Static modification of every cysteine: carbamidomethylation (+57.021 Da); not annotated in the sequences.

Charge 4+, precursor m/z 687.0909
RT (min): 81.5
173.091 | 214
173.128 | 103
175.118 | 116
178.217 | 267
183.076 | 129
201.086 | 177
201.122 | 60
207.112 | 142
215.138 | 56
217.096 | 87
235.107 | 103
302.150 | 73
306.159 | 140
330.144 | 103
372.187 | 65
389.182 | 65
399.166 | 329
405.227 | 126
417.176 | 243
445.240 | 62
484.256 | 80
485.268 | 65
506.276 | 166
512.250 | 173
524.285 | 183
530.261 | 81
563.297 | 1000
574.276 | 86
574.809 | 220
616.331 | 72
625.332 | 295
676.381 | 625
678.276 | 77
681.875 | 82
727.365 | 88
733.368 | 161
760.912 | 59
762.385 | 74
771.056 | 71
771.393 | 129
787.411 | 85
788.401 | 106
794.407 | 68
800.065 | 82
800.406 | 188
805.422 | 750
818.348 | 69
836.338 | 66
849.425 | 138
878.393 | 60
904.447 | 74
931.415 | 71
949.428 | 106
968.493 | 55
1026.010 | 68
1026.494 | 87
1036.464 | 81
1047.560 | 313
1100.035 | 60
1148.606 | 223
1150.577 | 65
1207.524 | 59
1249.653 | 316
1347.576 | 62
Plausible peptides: {"EAFSLFDKDGDGTITTK[GG]ELGTVMR": "99%"}
PTMs: a diglycine remnant of ubiquitin on K17
Theoretical neutral mass: 2744.3327 Da
Precursor mass error: +0.6 ppm
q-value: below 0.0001
From protein: Calmodulin-1 (CALM1, P0DP23)
Precursor neutral mass: 2744.334 Da
Order taken from the database: E1-A2, D9-D11, G12-T13
Annotation: 175.118 y1; 306.159 y2; 405.227 y3; 506.276 y4; 563.297 y5; 676.381 y6; 805.422 y7; 1047.560 y8; 524.285 y8++; 1148.606 y9; 574.809 y9++; 1249.653 y10; 625.332 y10++; 681.875 y11++; 760.912 y13++; 904.447 y16++; 968.493 y17++; 1026.010 y18++; 733.368 y19+++; 771.056 y20+++; 800.065 y21+++; 201.086 b2; 787.411 y7-H2O; 788.401 y7-NH3; 616.331 y10-H2O++; 183.076 b2-H2O; 330.144 b3-H2O; 417.176 b4-H2O; 530.261 b5-H2O; 1036.464 b9-NH3; 1207.524 b11-H2O; 173.091 a2; 173.128 int. SL-CO; 201.122 int. SL; 207.112 int. FS-CO; 215.138 int. TI; 217.096 int. FS-H2O; 235.107 int. FS; 372.187 int. K[GG]E; 389.182 int. GTVM; 445.240 int. TTK[GG]; 485.268 int. K[GG]EL; 771.393 y20+++ isotope; 800.406 y21+++ isotope

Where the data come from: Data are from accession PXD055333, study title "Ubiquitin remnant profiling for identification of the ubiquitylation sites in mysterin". The sample was taken from Homo sapiens. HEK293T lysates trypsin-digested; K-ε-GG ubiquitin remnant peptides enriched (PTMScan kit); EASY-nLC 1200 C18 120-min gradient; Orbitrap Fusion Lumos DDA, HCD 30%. Conditions of this sample: strain: HEK293T; material: cells; genotype: mysterin RING finger mutant (H4014N) overexpression; extract: K-ε-GG ubiquitin remnant peptide enrichment. Peptides were produced with trypsin as the protease. Data were collected with HCD fragmentation on Orbitrap Fusion Lumos.